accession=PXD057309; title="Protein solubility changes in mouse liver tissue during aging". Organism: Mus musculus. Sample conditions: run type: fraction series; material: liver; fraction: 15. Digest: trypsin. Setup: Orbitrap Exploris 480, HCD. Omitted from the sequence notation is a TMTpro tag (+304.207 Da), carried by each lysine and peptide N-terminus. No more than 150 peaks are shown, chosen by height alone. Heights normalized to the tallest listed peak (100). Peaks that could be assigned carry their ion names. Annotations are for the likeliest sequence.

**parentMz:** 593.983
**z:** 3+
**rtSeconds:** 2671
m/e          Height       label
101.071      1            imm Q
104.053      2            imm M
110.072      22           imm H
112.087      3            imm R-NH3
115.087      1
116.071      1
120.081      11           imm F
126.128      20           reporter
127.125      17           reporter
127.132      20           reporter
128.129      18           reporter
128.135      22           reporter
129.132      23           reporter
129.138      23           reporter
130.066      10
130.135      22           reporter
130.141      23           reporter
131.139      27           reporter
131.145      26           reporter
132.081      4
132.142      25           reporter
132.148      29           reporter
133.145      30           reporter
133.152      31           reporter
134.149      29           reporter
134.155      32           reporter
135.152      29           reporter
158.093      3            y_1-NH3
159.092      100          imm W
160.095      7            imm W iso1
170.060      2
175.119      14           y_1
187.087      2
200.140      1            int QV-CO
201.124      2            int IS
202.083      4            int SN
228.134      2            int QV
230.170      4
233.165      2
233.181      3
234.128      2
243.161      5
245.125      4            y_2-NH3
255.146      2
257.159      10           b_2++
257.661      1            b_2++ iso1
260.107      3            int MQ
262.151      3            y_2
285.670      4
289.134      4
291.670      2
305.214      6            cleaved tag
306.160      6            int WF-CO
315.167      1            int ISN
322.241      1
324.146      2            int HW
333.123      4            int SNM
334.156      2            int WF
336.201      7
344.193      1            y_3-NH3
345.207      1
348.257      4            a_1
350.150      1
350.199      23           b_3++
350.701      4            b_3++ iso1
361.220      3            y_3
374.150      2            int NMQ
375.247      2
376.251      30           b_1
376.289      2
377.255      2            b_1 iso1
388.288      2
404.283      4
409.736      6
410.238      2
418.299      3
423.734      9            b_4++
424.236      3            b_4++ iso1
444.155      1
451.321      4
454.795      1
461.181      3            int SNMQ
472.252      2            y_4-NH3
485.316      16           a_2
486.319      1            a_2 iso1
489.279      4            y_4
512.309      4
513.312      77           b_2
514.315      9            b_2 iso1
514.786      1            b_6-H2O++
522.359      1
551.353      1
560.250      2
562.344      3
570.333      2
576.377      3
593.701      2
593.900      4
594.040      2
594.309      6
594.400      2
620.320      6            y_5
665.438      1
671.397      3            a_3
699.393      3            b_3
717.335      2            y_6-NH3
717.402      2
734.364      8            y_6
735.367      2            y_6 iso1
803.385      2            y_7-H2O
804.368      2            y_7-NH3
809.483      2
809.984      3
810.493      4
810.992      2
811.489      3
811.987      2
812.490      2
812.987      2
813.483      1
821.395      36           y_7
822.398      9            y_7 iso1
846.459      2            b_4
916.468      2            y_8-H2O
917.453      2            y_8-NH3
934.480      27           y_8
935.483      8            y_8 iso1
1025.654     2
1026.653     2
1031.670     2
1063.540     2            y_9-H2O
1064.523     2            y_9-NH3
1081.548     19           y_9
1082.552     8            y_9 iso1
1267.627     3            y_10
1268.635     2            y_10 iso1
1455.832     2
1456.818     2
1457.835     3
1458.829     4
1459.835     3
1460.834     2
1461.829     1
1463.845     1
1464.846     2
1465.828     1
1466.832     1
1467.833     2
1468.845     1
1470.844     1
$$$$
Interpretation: AHWFISNMQVSR (99%)
Elemental formula: C74[13C]7H123N21[15N]2O20S
Monoisotopic mass: 1778.9211 Da
Bond coverage: 11 of 11
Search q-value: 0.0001
Source protein: Tapasin-related protein (Tapbpl, Q8VD31)
Residues: 144-155
Neutral mass: 1778.927 Da